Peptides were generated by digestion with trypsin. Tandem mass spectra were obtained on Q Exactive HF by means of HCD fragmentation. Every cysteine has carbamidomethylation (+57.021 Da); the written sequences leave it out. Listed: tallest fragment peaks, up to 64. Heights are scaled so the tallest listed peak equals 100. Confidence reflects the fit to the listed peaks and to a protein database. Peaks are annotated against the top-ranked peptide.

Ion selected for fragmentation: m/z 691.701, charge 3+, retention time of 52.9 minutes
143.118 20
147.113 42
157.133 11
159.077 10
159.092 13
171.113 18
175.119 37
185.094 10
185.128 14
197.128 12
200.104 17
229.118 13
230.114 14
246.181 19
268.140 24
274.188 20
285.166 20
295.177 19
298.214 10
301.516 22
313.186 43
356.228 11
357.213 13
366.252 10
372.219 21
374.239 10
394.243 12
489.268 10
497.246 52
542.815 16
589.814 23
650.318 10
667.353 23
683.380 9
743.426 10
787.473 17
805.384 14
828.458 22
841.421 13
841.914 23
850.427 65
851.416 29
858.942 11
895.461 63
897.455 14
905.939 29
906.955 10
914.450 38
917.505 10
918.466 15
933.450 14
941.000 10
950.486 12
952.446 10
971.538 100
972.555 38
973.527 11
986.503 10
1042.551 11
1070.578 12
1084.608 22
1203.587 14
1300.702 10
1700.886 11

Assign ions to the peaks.
- y1, 147.113
- y2, 246.181
- b2-NH3, 268.140
- b2, 285.166
- y3-H2O, 356.228
- y3-NH3, 357.213
- y3, 374.239
- y4, 489.268
- b4, 497.246
- y10++, 589.814
- b6-NH3, 650.318
- b6, 667.353
- b15-H2O++, 841.421
- b15-NH3++, 841.914
- b15++, 850.427
- b8, 895.461
- b16-NH3++, 905.939
- b16++, 914.450
- y8, 918.466
- b9, 1042.551

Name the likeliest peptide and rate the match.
{"QRPDGLLDFLGRTDDQVK": 0.99}

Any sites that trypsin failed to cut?
Missed after R12; count 1.

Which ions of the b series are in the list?
b2, b4, b6, b8, b9, b15 and b16.

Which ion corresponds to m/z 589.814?
m/z 589.814, ion y10++, the last 10 residues (FLGRTDDQVK), charge 2+.

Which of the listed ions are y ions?
y1, y2, y3, y4, y8 and y10.